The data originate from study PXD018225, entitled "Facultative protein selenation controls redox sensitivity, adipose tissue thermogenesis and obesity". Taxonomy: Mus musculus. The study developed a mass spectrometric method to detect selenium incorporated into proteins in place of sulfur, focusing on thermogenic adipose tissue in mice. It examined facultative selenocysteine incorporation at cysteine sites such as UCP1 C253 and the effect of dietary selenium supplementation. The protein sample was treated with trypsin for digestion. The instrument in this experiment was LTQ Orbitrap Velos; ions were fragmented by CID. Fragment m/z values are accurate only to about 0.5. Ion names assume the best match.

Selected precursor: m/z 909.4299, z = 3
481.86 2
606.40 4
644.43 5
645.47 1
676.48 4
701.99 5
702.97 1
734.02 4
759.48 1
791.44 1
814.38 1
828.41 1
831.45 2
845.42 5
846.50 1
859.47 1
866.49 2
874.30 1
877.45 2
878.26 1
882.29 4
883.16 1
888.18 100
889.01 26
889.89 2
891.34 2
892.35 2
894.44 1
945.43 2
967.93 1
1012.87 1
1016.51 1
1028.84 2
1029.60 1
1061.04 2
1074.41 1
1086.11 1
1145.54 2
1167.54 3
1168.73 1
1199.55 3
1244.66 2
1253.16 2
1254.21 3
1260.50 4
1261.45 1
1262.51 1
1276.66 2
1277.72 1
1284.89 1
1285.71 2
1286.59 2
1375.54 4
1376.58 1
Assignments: 1375.54 = b10+ | 1260.50 = b9+ | 676.48 = y10++ | 734.02 = y11++ | 606.40 = b3+ | 1199.55 = y19++ | 891.34 = y14++ | 481.86 = y7++ | 1376.58 = b10+ isotope | 1261.45 = b9+ isotope
Rank 1: (tmt)-VYNPQNAEDDM(ox)IEMEEERLR 85%; alternatively (tmt)-VYNPQNAEDDMIEM(ox)EEERLR 10%
Same sequence; the site is what is uncertain.
Chemical formula: C110[13C]4H181N30[15N]O42S2
Theoretical neutral mass: 2725.2526 Da
Precursor mass error: +5.6 ppm
Cleavages seen: 6 of 19
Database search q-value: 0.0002
From protein: Nucleobindin-2 (Nucb2, P81117)
Residues: 277-296
Taxon: Mus musculus
Precursor neutral mass: 2725.268 Da
Stretches of unproven order: Y2-N3, P4-N6, A7-D9, M11-E13, M14-R20